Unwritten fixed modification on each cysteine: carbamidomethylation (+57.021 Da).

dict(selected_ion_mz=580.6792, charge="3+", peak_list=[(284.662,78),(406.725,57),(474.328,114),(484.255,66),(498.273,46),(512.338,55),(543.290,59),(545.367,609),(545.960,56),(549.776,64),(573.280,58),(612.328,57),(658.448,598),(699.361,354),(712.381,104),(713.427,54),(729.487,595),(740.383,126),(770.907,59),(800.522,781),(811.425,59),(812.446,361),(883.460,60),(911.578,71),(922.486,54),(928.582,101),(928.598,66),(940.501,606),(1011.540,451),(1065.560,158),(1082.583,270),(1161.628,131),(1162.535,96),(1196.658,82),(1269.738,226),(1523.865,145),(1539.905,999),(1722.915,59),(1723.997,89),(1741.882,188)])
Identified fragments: 474.328 (y3), 545.367 (y4), 658.448 (y5), 729.487 (y6), 800.522 (y7), 928.582 (y8), 713.427 (y12 2+), 1539.905 (y13), 284.662 (b5 2+), 699.361 (b6), 812.446 (b7), 406.725 (b7 2+), 940.501 (b8), 1011.540 (b9), 1082.583 (b10), 922.486 (b8-H2O), 1065.560 (b10-NH3)
Sequences that fit:
1) SINRPMLQAAIALK[hydroxyisobutyryl]K | 90%
Precursor error: +1.7 ppm; Share of listed intensity explained: 76%; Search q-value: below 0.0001; Neutral mass: 1739.016 Da; Order not shown by the fragments: S1-I2, R4-P5, L13-K15

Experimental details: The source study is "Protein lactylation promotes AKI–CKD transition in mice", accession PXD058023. Organism: Mus musculus. Recorded for this sample: material: kidney. Enzymatic digestion was performed using trypsin. The measurements were made on timsTOF Pro. The peak lists were processed by MaxQuant, which moves fragments of known charge to their 1+ m/z.